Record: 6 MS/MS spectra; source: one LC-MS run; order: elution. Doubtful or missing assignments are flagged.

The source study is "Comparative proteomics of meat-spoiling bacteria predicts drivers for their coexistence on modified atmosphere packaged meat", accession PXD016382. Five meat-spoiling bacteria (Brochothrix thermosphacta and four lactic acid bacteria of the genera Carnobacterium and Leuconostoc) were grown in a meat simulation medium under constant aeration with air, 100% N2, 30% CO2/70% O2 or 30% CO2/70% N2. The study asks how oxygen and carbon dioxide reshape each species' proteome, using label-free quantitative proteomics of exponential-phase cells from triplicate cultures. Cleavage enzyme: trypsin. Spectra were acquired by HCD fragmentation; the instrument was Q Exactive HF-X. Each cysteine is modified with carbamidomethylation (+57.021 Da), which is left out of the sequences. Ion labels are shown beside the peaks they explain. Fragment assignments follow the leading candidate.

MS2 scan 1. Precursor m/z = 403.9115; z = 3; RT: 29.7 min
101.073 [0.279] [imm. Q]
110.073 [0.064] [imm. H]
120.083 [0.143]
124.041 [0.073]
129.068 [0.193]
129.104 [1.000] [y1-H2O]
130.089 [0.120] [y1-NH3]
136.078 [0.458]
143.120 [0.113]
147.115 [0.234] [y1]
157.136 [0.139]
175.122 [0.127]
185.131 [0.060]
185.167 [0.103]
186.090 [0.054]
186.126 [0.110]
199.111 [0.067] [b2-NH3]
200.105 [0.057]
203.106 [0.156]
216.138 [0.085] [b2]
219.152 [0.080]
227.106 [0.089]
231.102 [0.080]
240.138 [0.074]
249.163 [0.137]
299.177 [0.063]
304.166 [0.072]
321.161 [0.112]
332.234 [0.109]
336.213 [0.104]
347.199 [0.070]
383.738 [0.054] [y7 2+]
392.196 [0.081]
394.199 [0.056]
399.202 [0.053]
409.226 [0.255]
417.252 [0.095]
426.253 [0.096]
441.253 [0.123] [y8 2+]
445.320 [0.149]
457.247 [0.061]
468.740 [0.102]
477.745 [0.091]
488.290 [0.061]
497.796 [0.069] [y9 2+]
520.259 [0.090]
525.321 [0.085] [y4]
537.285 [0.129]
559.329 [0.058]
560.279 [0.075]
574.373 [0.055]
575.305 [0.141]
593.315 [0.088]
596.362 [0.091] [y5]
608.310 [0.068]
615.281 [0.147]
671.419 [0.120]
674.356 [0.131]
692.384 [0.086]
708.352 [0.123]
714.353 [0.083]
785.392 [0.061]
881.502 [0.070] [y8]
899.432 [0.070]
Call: SKLN[Deamidated]GLAHQIK
Confidence in the match: very likely

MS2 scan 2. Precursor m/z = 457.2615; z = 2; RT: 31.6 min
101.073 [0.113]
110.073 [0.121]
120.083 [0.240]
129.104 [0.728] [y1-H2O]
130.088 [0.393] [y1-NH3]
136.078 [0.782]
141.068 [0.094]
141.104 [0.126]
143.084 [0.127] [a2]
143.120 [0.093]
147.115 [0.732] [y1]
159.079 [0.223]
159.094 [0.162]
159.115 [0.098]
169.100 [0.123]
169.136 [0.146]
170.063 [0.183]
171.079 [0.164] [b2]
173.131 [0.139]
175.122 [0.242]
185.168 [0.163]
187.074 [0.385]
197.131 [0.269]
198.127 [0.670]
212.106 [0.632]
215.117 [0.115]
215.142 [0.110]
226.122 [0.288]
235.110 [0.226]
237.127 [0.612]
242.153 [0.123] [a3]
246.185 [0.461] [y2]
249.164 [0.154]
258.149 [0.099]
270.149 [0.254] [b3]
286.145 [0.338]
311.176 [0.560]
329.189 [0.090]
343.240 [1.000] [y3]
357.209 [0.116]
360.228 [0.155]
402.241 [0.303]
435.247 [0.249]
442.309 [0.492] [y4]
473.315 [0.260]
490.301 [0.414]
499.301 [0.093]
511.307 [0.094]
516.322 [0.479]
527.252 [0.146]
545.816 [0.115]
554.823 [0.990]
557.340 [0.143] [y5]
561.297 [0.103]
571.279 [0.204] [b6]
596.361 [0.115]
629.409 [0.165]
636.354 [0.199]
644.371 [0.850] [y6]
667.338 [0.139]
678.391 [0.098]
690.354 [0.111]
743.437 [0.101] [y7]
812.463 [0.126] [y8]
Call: TS[Dehydrated]VSDVPVK
Confidence in the match: likely
Also possible: T[Dehydrated]SVSDVPVK [long shot]
The site of the modification is ambiguous.

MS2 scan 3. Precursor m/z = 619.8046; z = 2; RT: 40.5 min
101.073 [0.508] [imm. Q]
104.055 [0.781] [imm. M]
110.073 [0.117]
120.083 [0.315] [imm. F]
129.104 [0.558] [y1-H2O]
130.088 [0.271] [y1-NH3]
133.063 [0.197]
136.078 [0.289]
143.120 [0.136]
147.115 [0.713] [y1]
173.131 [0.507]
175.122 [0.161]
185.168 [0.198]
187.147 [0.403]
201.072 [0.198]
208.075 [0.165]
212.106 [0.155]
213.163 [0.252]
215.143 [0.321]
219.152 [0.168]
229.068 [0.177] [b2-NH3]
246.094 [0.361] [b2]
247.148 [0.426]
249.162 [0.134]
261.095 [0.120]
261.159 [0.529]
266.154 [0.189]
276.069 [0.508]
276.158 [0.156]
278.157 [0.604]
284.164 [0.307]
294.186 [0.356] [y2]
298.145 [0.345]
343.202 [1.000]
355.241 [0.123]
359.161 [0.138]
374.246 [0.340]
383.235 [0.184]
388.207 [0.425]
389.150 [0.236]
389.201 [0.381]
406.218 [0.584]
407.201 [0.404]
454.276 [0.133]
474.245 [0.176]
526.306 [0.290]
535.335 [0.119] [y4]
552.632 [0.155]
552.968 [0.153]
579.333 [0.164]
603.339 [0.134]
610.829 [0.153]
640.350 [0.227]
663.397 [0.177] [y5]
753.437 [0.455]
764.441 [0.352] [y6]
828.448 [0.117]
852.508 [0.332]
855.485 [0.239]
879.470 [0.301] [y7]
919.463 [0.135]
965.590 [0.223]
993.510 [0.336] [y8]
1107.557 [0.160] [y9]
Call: MNNN[Deamidated]TQQLFK
Confidence in the match: very likely

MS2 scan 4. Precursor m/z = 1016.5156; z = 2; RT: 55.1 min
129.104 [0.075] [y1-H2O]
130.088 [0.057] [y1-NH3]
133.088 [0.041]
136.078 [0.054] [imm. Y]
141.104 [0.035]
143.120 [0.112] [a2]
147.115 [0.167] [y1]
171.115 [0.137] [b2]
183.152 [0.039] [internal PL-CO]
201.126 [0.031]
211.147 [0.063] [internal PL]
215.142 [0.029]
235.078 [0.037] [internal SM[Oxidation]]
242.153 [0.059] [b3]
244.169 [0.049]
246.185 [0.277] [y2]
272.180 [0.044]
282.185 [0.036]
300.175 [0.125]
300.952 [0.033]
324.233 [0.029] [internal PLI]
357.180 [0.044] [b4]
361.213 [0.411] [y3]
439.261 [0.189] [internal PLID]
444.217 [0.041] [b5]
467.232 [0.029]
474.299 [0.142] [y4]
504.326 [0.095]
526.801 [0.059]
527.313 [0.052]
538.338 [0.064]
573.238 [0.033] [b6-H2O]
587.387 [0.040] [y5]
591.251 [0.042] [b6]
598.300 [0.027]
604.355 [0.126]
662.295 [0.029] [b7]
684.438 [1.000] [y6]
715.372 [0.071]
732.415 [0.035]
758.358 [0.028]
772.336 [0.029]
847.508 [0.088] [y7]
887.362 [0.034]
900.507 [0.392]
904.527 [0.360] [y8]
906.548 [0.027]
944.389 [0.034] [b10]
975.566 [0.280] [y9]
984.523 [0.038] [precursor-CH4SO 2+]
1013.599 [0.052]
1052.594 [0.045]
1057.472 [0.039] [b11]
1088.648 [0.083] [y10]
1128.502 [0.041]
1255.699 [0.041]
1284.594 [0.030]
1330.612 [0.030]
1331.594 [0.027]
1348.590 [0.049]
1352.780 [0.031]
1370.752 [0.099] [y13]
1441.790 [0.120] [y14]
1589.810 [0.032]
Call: GLADSM[Oxidation]AN[Ammonia-loss]GQLAGYPLIDVK
Confidence in the match: toss-up
Also possible: GLADSM[Oxidation]ANGQ[Ammonia-loss]LAGYPLIDVK [long shot]
The site of the modification is ambiguous.

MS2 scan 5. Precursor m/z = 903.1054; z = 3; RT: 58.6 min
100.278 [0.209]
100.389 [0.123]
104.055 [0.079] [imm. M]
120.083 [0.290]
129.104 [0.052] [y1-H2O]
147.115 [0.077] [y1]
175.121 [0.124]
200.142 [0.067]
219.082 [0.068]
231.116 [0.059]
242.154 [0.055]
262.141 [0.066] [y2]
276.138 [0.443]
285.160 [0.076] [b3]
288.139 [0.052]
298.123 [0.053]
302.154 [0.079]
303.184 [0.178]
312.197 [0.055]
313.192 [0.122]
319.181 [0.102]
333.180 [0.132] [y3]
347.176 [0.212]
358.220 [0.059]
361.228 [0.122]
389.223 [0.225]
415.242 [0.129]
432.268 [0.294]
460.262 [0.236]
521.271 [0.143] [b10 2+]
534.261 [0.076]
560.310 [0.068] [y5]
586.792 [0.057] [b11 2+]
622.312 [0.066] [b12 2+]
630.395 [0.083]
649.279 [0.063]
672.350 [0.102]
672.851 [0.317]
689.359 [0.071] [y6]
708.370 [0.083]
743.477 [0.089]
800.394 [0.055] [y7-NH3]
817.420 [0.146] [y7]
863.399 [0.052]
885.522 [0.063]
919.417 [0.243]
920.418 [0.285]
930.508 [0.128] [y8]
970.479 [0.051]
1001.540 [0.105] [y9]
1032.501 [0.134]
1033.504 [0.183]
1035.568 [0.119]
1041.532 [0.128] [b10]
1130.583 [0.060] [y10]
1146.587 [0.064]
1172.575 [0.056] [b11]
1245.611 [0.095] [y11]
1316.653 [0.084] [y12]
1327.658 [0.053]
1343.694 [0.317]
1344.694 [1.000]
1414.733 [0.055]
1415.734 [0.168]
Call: NGLAKDELEAMAM[Oxidation]ADEAIQENIADK picked at isotope +1
Confidence in the match: near certain

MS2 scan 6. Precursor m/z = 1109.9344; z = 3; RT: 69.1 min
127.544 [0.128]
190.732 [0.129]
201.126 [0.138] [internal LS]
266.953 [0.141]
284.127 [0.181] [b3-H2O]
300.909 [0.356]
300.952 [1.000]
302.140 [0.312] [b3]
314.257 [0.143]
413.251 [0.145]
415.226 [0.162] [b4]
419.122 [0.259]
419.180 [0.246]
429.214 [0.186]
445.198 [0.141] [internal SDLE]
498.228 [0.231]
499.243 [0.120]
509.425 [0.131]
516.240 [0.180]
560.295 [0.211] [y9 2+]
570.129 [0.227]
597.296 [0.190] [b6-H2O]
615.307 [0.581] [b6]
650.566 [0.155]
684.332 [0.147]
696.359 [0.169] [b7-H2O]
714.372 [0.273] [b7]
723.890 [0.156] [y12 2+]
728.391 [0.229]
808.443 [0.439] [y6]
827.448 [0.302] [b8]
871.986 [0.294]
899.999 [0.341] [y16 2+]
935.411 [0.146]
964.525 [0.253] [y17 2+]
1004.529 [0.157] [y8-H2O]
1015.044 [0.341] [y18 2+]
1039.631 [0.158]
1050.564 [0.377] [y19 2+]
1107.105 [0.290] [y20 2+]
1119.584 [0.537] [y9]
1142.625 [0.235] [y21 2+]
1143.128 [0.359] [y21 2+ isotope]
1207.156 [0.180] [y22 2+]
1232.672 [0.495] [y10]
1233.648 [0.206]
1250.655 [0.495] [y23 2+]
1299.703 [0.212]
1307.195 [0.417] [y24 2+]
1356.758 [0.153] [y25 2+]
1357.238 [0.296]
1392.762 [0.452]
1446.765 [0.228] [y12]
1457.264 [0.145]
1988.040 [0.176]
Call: VSDLEAVLSEALATEGPVVVDIPVDYRDNIK picked at isotope +1
Confidence in the match: near certain